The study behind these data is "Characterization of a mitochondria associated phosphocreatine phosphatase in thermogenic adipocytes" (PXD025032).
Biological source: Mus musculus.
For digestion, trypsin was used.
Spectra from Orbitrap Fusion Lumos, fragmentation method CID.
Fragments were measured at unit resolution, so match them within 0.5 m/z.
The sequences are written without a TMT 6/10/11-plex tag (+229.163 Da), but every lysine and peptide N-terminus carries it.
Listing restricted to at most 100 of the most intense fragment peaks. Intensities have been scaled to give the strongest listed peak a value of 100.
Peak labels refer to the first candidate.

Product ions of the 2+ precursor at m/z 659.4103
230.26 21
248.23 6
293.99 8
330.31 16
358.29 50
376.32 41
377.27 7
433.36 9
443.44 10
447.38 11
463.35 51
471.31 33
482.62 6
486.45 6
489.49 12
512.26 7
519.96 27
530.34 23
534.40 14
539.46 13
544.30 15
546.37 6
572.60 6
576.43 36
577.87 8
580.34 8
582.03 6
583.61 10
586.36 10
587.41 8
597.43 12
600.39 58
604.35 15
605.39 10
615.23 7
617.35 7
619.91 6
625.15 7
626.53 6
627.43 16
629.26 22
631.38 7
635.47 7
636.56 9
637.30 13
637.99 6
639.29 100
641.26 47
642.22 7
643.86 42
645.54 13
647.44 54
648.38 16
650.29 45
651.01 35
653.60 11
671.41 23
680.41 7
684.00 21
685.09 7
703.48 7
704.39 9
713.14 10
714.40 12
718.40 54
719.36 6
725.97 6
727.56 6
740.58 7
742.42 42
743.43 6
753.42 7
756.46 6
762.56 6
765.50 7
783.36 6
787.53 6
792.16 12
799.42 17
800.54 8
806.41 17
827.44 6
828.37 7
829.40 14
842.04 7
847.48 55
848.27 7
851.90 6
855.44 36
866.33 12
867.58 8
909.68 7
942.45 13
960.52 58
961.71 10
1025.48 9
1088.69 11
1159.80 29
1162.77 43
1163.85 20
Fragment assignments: y1-H2O = 358.29, y1 = 376.32, y1 13C = 377.27, a2 = 443.44, y2 = 463.35, b2 = 471.31, y3 = 534.40, b3 = 600.39, y4 = 647.44, y4 13C = 648.38, parent-H2O(2+) = 650.29, b4 = 671.41, y5 = 718.40, y5 13C = 719.36, a5 = 756.46, y6 = 847.48, b6 = 855.44, b7 = 942.45
Best candidate: LQEALASK [85%]; or QLEALASK [10%]
These differ by one swap of neighbours.
Modifications: only the fixed ones | Chemical formula: C53[13C]8H106N12[15N]2O17 | Theoretical neutral mass: 1316.8069 Da | Mass error: -0.7 ppm | Share of listed intensity explained: 33% | Bonds covered: 6 of 7 | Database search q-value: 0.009 | Species: Mus musculus | Precursor neutral mass: 1316.806 Da | Stretches of unproven order: L1-Q2